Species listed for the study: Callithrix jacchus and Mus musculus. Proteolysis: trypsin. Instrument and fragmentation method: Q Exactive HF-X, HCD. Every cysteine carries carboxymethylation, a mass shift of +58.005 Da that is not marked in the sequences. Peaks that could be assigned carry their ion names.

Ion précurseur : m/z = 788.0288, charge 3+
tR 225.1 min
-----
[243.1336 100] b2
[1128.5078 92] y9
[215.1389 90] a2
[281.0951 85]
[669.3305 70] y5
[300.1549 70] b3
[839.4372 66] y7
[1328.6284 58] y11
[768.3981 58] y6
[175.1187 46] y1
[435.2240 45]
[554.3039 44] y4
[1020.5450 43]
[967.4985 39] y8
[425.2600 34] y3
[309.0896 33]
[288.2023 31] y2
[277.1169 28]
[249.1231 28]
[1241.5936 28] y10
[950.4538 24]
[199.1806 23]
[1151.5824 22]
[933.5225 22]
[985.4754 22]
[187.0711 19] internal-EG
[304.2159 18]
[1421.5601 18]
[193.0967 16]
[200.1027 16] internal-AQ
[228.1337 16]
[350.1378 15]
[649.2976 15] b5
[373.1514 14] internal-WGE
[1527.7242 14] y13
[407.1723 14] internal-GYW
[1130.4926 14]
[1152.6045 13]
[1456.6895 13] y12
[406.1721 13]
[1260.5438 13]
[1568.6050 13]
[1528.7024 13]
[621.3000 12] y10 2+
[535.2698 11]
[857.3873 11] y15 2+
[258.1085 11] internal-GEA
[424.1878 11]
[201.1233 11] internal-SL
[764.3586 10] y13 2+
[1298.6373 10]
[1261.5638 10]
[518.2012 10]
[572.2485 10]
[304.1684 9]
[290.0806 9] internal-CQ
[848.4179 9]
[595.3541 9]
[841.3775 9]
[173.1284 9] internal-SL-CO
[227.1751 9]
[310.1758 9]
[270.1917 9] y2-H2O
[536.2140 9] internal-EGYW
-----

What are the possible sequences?
LEGYWGEAQSLCQAVDEHLR
Certainty: 0.99
Lower-ranked matches: none close